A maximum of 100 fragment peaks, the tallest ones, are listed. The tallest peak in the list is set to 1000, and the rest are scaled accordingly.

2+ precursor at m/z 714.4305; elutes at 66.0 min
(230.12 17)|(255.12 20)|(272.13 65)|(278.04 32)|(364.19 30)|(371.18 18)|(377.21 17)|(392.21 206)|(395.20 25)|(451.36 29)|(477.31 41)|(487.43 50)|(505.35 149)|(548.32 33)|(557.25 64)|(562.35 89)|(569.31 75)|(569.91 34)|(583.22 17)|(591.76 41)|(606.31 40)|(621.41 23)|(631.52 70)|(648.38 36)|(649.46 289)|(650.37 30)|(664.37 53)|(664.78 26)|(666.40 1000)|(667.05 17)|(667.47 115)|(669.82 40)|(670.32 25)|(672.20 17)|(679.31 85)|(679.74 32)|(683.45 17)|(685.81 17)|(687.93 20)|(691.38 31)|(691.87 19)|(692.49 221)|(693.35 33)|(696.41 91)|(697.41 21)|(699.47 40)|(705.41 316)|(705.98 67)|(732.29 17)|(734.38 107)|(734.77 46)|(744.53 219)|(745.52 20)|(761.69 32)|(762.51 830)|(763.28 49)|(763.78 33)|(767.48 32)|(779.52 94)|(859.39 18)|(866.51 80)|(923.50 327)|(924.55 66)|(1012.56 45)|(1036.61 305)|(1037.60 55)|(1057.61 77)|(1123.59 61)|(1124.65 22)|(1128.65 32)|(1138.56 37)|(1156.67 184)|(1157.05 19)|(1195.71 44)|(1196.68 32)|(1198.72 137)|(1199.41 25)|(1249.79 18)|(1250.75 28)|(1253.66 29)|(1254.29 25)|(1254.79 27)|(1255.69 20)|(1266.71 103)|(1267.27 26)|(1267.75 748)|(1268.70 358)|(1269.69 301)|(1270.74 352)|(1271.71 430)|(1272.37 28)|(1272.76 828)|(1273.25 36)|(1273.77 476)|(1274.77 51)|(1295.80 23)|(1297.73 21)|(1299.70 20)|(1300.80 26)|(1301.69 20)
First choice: (+304.21)-SLGSIPPTVPR
Confidence: 99%
Calculated mass: 1426.8469 Da
Error: -0.3 ppm
Matched intensity: 45%
Cleavages seen: 9 of 10
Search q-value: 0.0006
Taxon: Streptomyces formicae
Precursor neutral mass: 1426.846 Da
Order taken from the database: P7-T8
Peak assignments:
666.40 → y6
762.51 → b5
923.50 → y9
705.41 → precursor-H2O^2
1036.61 → y10
649.46 → b4
744.53 → b5-H2O
392.21 → b1
1156.67 → b9
505.35 → b2
734.38 → a5
779.52 → y7
562.35 → b3
866.51 → y8
1057.61 → b8
569.31 → y5
631.52 → b4-H2O
924.55 → y9 13C
272.13 → y2
1037.60 → y10 13C
487.43 → b2-H2O
477.31 → a2
648.38 → y6-H2O
1128.65 → a9
650.37 → b4 13C
364.19 → a1
1253.66 → b10
621.41 → a4
745.52 → b5-H2O 13C

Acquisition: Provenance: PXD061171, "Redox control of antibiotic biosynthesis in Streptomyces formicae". Organism(s): Streptomyces formicae. Conditions of this sample: material: whole-cell biomass; medium: SFM agar; time: 5 days growth. The digesting enzyme was trypsin. Spectra were acquired by CID fragmentation; the instrument was Orbitrap Eclipse. Expect fragment mass errors of up to 0.5 m/z.